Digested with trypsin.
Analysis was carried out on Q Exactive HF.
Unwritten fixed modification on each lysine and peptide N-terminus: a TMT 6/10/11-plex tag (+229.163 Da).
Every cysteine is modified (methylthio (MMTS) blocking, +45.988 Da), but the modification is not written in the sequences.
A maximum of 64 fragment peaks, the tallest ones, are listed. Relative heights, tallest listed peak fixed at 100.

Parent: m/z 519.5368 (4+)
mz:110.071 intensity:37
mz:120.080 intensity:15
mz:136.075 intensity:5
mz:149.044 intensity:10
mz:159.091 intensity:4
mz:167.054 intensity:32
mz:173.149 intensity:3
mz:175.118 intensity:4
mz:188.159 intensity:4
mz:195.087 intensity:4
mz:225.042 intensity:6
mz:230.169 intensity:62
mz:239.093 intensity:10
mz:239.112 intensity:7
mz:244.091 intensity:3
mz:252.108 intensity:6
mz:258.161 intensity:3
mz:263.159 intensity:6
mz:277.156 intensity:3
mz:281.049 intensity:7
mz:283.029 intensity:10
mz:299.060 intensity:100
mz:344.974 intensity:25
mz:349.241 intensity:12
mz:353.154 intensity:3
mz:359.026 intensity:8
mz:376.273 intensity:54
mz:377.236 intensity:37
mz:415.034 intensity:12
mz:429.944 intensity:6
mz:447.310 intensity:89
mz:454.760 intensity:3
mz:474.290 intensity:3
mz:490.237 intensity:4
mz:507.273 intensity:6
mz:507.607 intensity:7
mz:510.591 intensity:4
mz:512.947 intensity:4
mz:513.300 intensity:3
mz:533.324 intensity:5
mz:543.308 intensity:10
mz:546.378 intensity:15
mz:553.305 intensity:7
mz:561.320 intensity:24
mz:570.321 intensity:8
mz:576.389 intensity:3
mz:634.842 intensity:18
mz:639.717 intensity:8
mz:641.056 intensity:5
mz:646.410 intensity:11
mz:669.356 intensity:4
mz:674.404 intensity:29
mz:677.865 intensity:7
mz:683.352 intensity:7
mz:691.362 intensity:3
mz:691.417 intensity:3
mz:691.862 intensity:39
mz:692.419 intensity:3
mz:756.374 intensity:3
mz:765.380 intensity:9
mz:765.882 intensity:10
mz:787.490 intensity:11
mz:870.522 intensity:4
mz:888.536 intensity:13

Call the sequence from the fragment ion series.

The precursor's neutral mass is 2074.118 Da, given m/z 519.5368 and charge 4+.

y series from the C-terminal end, starting value H2O + H+ (19.018):
y1 376.273: +357.255 = K(+229.16)
y2 447.310: +71.037 = A
y3 546.378: +99.068 = V
MH+ exceeds the last y ion by 1528.75, corresponding to residues not identified by this step

The b ladder begins at 1.007 (a proton) and is read from the N-terminus:
b1 377.236: +376.229 = F with the terminal +229.16
b2 474.290: +97.054 = P
b3 561.320: +87.030 = S
b4 674.404: +113.084 = L/I
b5 787.490: +113.086 = L/I
b6 888.536: +101.046 = T

Across the two ladders, b 888.536 to the complement of y 546.378: 641.22 = residues not identified by this step

The steps fix FPSLLT[641.22]VAK, where a mass stands for residues that they leave open. Each L may be isoleucine.

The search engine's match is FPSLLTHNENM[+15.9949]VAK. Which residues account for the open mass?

HNENM[+15.9949] accounts for the 641.22 gap (calc. 641.223).
Calculated mass 2074.129 Da; observed 2074.118 Da.

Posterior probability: 99%
Identified fragments:
  110.071 immonium H
  120.080 immonium F
  230.169 intact tag
  239.112 TH internal
  244.091 NE internal
  252.108 HN internal
  349.241 a(1)
  353.154 THN internal
  376.273 y(1)
  377.236 b(1)
  447.310 y(2)
  474.290 b(2)
  513.300 b(7)++
  533.324 a(3)
  543.308 b(3)-H2O
  546.378 y(3)
  561.320 b(3)
  570.321 b(8)++
  634.842 b(9)++
  646.410 a(4)
  674.404 b(4)
  683.352 b(10)-NH3++
  691.862 b(10)++
  756.374 b(11)-H2O++
  765.380 b(11)++
  765.882 b(11)++ M+1
  787.490 b(5)
  870.522 b(6)-H2O
  888.536 b(6)